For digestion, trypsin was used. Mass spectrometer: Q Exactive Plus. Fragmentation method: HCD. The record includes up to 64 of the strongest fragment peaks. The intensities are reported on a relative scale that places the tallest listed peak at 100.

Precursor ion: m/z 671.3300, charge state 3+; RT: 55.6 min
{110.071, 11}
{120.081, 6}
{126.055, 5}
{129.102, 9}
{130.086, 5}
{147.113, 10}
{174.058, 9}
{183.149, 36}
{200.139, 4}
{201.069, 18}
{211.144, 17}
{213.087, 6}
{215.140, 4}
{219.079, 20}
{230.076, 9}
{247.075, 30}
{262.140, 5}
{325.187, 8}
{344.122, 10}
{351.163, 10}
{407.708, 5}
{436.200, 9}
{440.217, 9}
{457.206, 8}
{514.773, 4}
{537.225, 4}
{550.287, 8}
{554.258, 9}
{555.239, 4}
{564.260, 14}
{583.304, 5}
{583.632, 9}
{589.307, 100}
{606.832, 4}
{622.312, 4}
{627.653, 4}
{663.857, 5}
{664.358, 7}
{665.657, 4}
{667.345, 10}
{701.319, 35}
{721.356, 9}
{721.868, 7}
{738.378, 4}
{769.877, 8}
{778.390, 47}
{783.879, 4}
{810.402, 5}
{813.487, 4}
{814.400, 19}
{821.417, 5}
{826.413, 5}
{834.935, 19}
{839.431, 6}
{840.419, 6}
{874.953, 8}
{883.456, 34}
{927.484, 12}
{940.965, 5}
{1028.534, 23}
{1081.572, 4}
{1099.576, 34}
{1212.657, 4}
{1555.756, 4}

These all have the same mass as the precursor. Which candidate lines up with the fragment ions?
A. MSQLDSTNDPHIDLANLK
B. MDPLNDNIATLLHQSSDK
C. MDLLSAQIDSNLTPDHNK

Answer: B

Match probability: 99%
Explained peaks: 110.071 [imm(H)], 129.102 [y1-H2O], 130.086 [y1-NH3], 147.113 [y1], 183.149 [PL-CO internal], 211.144 [PL internal], 213.087 [DP internal], 215.140 [TL internal], 219.079 [a2], 230.076 [ND internal], 247.075 [b2], 262.140 [y2], 325.187 [PLN internal], 344.122 [b3], 351.163 [y6(2+)], 407.708 [y7(2+)], 436.200 [y4], 457.206 [b4], 514.773 [y9(2+)], 550.287 [y10(2+)], 554.258 [PLNDN internal], 564.260 [y5], 589.307 [y16(3+)], 606.832 [y11(2+)], 627.653 [y17(3+)], 663.857 [y12(2+)], 664.358 [y12(2+)+i], 665.657 [p-NH3(3+)], 701.319 [y6], 721.356 [y13(2+)], 769.877 [y14-NH3(2+)], 778.390 [y14(2+)], 814.400 [y7], 826.413 [y15-NH3(2+)], 834.935 [y15(2+)], 874.953 [y16-NH3(2+)], 883.456 [y16(2+)], 927.484 [y8], 940.965 [y17(2+)], 1028.534 [y9], 1081.572 [y10-H2O], 1099.576 [y10], 1212.657 [y11], 1555.756 [y14]